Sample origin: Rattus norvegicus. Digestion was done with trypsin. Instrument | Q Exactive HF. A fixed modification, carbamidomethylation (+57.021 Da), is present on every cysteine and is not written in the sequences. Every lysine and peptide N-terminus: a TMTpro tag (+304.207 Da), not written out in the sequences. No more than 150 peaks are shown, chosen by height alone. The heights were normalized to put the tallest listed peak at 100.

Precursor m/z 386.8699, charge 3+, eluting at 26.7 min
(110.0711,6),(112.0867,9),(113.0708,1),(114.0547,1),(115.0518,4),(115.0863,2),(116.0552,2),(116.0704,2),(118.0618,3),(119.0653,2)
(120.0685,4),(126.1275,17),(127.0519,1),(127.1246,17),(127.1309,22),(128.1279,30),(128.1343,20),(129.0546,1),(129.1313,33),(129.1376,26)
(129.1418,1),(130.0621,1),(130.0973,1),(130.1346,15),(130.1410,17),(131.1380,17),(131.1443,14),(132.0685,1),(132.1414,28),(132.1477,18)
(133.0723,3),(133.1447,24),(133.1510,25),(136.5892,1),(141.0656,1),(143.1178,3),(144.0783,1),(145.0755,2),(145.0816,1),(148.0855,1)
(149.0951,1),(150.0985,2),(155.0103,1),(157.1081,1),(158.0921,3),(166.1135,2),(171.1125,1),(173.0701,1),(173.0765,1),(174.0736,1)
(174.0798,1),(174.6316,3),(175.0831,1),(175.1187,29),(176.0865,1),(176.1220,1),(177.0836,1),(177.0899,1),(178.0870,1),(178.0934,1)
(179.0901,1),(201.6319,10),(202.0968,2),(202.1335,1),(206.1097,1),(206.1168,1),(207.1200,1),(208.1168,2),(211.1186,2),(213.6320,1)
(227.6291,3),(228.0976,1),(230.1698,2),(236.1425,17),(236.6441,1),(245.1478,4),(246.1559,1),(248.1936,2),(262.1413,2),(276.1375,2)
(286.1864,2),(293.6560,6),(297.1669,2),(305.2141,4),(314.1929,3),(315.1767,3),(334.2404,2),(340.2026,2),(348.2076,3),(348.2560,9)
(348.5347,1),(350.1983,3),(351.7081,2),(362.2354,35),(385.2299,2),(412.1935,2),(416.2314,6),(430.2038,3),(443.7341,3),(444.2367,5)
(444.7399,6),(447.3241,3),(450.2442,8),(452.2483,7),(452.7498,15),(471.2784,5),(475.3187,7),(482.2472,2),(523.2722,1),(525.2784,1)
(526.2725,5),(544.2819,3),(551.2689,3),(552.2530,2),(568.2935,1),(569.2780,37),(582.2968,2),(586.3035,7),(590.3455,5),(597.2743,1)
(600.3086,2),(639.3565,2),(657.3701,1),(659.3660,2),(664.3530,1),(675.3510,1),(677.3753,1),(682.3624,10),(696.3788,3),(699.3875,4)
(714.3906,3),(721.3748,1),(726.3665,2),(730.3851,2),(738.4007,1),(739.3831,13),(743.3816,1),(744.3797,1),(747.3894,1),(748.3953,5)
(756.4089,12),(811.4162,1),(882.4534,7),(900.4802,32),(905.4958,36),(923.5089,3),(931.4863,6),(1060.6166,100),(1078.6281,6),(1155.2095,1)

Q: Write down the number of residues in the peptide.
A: A total of 7 residues.

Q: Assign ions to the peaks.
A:
112.0867 → immonium R-NH3
126.1275 → reporter ion
127.1246 → reporter ion
127.1309 → reporter ion
128.1279 → reporter ion
128.1343 → reporter ion
129.1313 → reporter ion
129.1376 → reporter ion
129.1418 → reporter ion
130.1346 → reporter ion
130.1410 → reporter ion
131.1380 → reporter ion
131.1443 → reporter ion
132.1414 → reporter ion
132.1477 → reporter ion
133.1447 → reporter ion
133.1510 → reporter ion
157.1081 → y1-H2O
158.0921 → y1-NH3
166.1135 → y2^2
175.1187 → y1
176.1220 → y1 isotope
201.6319 → y3^2
202.1335 → y3^2 isotope
236.1425 → y4-H3PO4^2
236.6441 → y4-H3PO4^2 isotope
293.6560 → y5-H3PO4^2
305.2141 → cleaved tag
314.1929 → y2-NH3
334.2404 → a1
350.1983 → y6-H3PO4^2
362.2354 → b1
385.2299 → y3-NH3
447.3241 → a2
471.2784 → y4-H3PO4
475.3187 → b2
586.3035 → y5-H3PO4
590.3455 → b3
659.3660 → b4-H3PO4
699.3875 → y6-H3PO4

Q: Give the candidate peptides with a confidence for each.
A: GLDS(+79.97)ARR
Certainty: very high

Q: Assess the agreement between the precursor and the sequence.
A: The m/z calculates to 386.8699, so the error is 0.0 ppm.

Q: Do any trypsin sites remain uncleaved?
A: The missed-cleavage count is 1, with no cut after R6.

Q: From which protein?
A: Coronin-1A (Coro1a, Q91ZN1), residues 409 to 415.

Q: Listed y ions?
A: y1, y2 and y3.